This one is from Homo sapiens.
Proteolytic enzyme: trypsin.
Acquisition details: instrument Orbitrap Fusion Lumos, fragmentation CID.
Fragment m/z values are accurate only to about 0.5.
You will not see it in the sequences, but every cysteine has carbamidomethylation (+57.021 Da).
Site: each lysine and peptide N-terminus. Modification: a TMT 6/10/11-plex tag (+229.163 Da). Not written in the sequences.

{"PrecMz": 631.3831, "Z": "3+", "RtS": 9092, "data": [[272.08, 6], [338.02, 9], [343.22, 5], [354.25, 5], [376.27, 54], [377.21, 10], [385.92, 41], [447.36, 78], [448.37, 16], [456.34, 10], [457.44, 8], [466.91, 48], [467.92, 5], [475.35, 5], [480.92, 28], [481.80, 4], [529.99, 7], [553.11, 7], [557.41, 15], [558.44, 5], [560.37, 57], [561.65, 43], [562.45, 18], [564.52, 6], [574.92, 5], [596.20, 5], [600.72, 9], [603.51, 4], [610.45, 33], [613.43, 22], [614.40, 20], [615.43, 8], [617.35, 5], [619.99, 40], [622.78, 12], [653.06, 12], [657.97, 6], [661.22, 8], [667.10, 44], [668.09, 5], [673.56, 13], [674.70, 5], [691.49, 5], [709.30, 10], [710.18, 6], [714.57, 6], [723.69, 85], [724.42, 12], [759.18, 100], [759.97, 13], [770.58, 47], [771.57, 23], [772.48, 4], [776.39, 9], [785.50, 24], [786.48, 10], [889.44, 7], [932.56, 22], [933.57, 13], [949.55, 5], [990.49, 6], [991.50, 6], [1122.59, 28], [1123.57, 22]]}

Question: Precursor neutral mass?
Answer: The neutral mass is 1891.127 Da, from (m/z − 1.00728) × 3.

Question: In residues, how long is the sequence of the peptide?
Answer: 12 residues in total.

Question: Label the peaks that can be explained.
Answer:
376.27 y1 +K
447.36 y2 +A
560.37 y3 +I
673.56 y4 +I
770.58 y5 +P
385.92 y5^2
480.92 y6^2 +W[Trp->Kynurenin]
343.22 b1 +I
456.34 b2 +L
557.41 b3 +T
785.50 b5 +DI
932.56 b6 +M[Oxidation]
466.91 b6^2
1122.59 b7 +W[Trp->Kynurenin]
561.65 b7^2
610.45 b8^2 +P
667.10 b9^2 +I
723.69 b10^2 +I
759.18 b11^2 +A
657.97 b9-H2O^2
714.57 b10-H2O^2
377.21 y1 M+1
448.37 y2 M+1
558.44 b3 M+1
674.70 y4 M+1
771.57 y5 M+1
786.48 b5 M+1
933.57 b6 M+1
1123.57 b7 M+1

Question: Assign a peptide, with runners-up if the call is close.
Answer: ILTDIM[Oxidation]W[Trp->Kynurenin]PIIAK
Match probability: 0.90
Alternative assignments: none close

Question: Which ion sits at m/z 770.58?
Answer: m/z 770.58 is labelled y5, which refers to the last 5 residues (PIIAK), charge 1+.